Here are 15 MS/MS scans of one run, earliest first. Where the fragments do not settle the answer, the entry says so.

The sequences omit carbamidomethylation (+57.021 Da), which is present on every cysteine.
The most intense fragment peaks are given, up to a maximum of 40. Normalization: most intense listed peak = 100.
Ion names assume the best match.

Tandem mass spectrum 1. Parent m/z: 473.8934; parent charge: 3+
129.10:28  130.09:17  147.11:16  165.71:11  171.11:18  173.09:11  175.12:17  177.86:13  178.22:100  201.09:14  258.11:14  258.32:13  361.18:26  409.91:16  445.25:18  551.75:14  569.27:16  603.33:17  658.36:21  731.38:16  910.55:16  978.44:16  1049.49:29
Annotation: y1 = 175.12; y3 = 361.18; y4 = 603.33; y5 = 731.38; y7 = 978.44; y8 = 1049.49; b2 = 171.11; int. GAE = 258.11
Plausible peptides:
* LGAEASCQK(+114.04)GER: 0.99
Share of listed intensity explained: 32%; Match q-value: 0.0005; From protein: TATA box-binding protein-associated factor RNA polymerase I subunit C (TAF1C, Q15572); Position in protein: 426-437; Species: Homo sapiens

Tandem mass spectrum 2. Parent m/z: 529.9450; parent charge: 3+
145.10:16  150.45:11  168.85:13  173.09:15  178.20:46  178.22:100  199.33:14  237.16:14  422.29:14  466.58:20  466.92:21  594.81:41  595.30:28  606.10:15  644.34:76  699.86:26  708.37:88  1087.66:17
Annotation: y9^2+ = 594.81; y10^2+ = 644.34; y11^2+ = 708.37; b2 = 173.09; y11-NH3^2+ = 699.86; a2 = 145.10
Plausible peptides:
* ATQVSK(+114.04)GIRDNER: 0.90
Share of listed intensity explained: 46%; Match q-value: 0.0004

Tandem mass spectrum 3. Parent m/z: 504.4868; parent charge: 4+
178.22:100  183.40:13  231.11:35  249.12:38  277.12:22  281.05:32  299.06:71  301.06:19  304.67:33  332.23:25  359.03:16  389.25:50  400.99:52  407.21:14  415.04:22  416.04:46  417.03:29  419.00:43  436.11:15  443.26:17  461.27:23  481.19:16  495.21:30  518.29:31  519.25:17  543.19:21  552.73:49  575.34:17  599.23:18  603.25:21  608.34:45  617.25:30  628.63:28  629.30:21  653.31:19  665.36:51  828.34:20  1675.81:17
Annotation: y2 = 389.25; y3 = 518.29; y4 = 665.36; y14^3+ = 629.30; b2 = 277.12; b8-H2O^2+ = 495.21; b9-H2O^2+ = 552.73; b10-H2O^2+ = 617.25; a2 = 249.12; int. FEK(+114.04) = 519.25
Plausible peptides:
* EFEKDKDDDEVFEK(+114.04)K: 0.85
Share of listed intensity explained: 29%; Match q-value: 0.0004; From protein: Eukaryotic translation initiation factor 4 gamma 1 (EIF4G1, Q04637); Position in protein: 850-864; Species: Homo sapiens

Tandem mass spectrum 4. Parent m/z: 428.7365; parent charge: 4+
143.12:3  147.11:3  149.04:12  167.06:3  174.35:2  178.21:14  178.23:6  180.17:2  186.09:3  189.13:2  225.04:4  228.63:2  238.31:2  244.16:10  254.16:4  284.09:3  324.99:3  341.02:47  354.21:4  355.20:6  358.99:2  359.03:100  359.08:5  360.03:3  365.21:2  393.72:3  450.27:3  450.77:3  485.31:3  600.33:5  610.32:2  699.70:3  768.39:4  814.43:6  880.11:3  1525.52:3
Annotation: y1 = 147.11; y2 = 244.16; y4 = 485.31; y5 = 600.33; b2 = 254.16; b6 = 814.43; y3-H2O = 354.21; y3-NH3 = 355.20; y7-NH3 = 768.39
Plausible peptides:
* RPK(+114.04)NFGIGQDIQPK: 0.90
Share of listed intensity explained: 16%; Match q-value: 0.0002; From protein: Large ribosomal subunit protein eL8 (RPL7A, P62424); Position in protein: 35-48; Species: Homo sapiens

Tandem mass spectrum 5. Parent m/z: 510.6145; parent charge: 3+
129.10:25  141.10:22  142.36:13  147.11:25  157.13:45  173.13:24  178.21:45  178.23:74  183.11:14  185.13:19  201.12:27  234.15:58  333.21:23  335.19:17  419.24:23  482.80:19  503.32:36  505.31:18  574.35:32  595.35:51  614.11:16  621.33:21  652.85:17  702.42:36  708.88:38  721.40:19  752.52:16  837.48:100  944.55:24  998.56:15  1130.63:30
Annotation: y1 = 147.11; y2 = 234.15; y3 = 333.21; y5 = 503.32; y6 = 574.35; y7 = 702.42; y8 = 944.55; y10 = 1130.63; y13^2+ = 708.88; b2 = 201.12; y1-H2O = 129.10; y9-NH3 = 998.56; y11-NH3^2+ = 621.33; b2-H2O = 183.11; a2 = 173.13
Plausible peptides:
* ISAQDAK(+114.04)QAGLVSK: 0.99
Share of listed intensity explained: 45%; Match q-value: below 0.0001; From protein: Enoyl-CoA hydratase, mitochondrial (ECHS1, P30084); Position in protein: 198-211; Species: Homo sapiens

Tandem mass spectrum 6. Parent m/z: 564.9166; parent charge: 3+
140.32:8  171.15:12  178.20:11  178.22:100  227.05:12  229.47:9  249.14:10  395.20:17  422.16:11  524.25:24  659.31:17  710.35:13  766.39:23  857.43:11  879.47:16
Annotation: y3 = 395.20; y4 = 524.25; y5 = 766.39; y6 = 879.47; int. YEE = 422.16
Plausible peptides:
* TCYEEMLK(+114.04)EGYR: 0.90
Share of listed intensity explained: 31%; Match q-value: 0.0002; From protein: RING finger and CHY zinc finger domain-containing protein 1 (RCHY1, Q96PM5); Position in protein: 171-182; Species: Homo sapiens

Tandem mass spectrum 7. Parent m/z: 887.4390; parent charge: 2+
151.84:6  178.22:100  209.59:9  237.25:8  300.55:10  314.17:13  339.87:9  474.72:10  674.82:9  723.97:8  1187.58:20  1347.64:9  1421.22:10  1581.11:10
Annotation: y10 = 1187.58; y11 = 1347.64; b3 = 314.17
Plausible peptides:
* DVVICPDASLEDAK(+114.04)K: 0.55
* DVVICPDASLEDAKK(+114.04): 0.05
The fragments leave the site open.

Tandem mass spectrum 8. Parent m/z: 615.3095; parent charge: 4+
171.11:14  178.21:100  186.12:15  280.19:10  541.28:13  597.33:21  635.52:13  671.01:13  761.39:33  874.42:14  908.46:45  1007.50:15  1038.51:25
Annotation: y6 = 761.39; y7 = 908.46; y14^2+ = 874.42; b2 = 171.11
Plausible peptides:
* VANVIVDHSLQDCVFSK(+114.04)EAGR: 0.60

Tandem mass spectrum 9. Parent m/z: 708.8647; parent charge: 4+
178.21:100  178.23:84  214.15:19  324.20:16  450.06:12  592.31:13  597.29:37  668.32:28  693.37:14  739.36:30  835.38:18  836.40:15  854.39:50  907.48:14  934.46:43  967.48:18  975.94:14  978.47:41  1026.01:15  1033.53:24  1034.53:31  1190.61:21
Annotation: y5 = 597.29; y6 = 668.32; y7 = 739.36; y8 = 854.39; y9 = 967.48; y18^2+ = 975.94; b3-NH3 = 324.20; a2 = 214.15
Plausible peptides:
* QIVLSK(+114.04)VDQSLHTNTSLDAASEYAK: 0.90
Share of listed intensity explained: 32%; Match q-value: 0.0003; From protein: Neurolysin, mitochondrial (NLN, Q9BYT8); Position in protein: 578-602; Species: Homo sapiens

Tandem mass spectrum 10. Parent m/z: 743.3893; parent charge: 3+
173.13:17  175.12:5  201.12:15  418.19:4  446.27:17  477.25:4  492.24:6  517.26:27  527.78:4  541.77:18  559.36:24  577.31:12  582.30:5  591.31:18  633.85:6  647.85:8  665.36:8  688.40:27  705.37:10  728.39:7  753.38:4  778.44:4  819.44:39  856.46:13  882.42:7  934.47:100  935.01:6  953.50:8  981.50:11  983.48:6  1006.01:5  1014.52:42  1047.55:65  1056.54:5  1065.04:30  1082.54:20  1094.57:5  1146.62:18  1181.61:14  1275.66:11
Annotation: y1 = 175.12; y4 = 446.27; y5 = 559.36; y6 = 688.40; y7 = 819.44; y8 = 934.47; y9 = 1047.55; y10 = 1146.62; y11 = 1275.66; y14^2+ = 856.46; y16^2+ = 1014.52; y17^2+ = 1065.04; b2 = 201.12; b4 = 517.26; b7 = 953.50; b7^2+ = 477.25; b8 = 1082.54; b8^2+ = 541.77; b9 = 1181.61; b9^2+ = 591.31; b10^2+ = 647.85; b11^2+ = 705.37; y16-NH3^2+ = 1006.01; b9-H2O^2+ = 582.30; a2 = 173.13; int. TCR = 418.19; int. PPK(+114.04)EV = 665.36; int. PPK(+114.04)EVI = 778.44
Plausible peptides:
* VTCRPPK(+114.04)EVIDMELSALR: 0.99
Share of listed intensity explained: 88%; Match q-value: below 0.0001; From protein: E3 ubiquitin-protein ligase RNF213 (RNF213, Q63HN8); Position in protein: 2130-2147; Species: Homo sapiens

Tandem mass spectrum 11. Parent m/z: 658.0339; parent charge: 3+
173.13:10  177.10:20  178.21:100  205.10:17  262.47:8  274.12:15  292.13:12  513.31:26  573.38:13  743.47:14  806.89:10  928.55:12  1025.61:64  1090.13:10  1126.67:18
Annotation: y4 = 573.38; y6 = 743.47; y8 = 928.55; y9 = 1025.61; y9^2+ = 513.31; y10 = 1126.67; b2 = 205.10; b3 = 292.13; b3-H2O = 274.12; a2 = 177.10
Plausible peptides:
* GFSIGIGDVTPGQGLLK(+114.04)AK: 0.90
Share of listed intensity explained: 60%; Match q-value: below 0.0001; From protein: DNA-directed RNA polymerase III subunit RPC1 (POLR3A, O14802); Position in protein: 695-713; Species: Homo sapiens

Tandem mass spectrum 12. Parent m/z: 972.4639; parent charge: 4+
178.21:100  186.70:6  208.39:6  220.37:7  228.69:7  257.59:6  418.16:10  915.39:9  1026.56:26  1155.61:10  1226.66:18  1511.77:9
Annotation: y10 = 1026.56; y11 = 1155.61; y12 = 1226.66; y15 = 1511.77; b5 = 418.16; b10 = 915.39
Plausible peptides:
* GGSSEPGTELQTTEQQAGASASMAVDAVAEPANAVK(+114.04)GAGK: 0.55

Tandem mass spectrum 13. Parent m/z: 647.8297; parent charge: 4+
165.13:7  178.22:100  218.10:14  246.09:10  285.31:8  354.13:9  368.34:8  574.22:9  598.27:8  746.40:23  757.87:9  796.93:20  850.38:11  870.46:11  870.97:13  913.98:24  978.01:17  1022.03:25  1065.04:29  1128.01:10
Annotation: y10^2+ = 746.40; y11^2+ = 796.93; y12^2+ = 870.46; y13^2+ = 913.98; y15^2+ = 978.01; y17^2+ = 1065.04; b2 = 246.09; a2 = 218.10; y12^2+ M+1 = 870.97
Plausible peptides:
* NMLTSSGASFTYVK(+114.04)EIEVWRR: 0.90
Share of listed intensity explained: 44%; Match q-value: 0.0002; From protein: E3 ubiquitin-protein ligase RNF213 (RNF213, Q63HN8); Position in protein: 921-941; Species: Homo sapiens

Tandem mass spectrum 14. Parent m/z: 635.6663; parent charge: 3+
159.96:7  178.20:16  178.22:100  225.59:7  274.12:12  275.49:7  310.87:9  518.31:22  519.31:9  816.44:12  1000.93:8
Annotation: y4 = 518.31; y12^2+ = 816.44; b2 = 274.12
Plausible peptides:
* LCPWFK(+114.04)NDVIPFVR: 0.60

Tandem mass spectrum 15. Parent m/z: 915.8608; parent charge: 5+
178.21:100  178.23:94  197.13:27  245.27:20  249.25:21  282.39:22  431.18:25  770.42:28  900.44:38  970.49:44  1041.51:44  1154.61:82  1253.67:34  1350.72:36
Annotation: y6 = 770.42; y8 = 970.49; y9 = 1041.51; y10 = 1154.61; y11 = 1253.67; y12 = 1350.72; int. PV = 197.13
Plausible peptides:
* EIGINEDQFQEACTSPLAK(+114.04)THTSQAILQPVLAAEDFTIFK: 0.60

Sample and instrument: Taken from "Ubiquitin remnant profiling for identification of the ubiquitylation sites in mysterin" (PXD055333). Taxon: Homo sapiens. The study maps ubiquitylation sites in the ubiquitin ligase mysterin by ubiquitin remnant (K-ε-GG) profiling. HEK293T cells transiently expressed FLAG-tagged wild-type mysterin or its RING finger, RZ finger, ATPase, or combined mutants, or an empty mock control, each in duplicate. Sample details: strain: HEK293T; material: cells; genotype: mysterin ATPase mutant (K2426A/K2775A) overexpression; extract: K-ε-GG ubiquitin remnant peptide enrichment. Peptides were generated by digestion with trypsin. Note that the data were acquired on Orbitrap Fusion Lumos with HCD fragmentation.